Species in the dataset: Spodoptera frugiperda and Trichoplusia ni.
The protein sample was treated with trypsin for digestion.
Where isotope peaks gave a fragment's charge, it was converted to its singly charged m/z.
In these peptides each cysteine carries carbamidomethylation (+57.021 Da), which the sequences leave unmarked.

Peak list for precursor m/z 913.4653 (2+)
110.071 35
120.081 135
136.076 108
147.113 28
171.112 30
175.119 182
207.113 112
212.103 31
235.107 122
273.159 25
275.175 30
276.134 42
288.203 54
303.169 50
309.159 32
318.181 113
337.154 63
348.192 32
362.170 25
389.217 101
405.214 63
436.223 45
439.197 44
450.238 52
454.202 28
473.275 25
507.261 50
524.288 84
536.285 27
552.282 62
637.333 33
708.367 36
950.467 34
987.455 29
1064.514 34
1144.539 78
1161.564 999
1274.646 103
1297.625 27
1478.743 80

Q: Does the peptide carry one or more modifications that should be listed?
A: No, none.

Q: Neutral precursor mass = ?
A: The expression (m/z − 1.00728) × 2 evaluates to 1824.916 Da.

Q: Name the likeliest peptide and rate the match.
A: AYLGFIPNNQATFVDR
Confidence: 99%

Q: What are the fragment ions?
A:
* 1161.564 = y_10
* 175.119 = y_1
* 120.081 = immonium F
* 235.107 = b_2
* 318.181 = internal-LGF
* 207.113 = a_2
* 136.076 = immonium Y
* 1274.646 = y_11
* 389.217 = y_3
* 524.288 = a_5
* 1478.743 = y_13
* 1144.539 = y_10-NH3
* 405.214 = b_4
* 552.282 = b_5
* 708.367 = y_6
* 950.467 = y_8
* 1064.514 = y_9
* 637.333 = y_5
* 348.192 = b_3
* 212.103 = internal-PN
* 171.112 = internal-LG
* 454.202 = internal-PNNQ
* 536.285 = y_4
* 362.170 = internal-FVD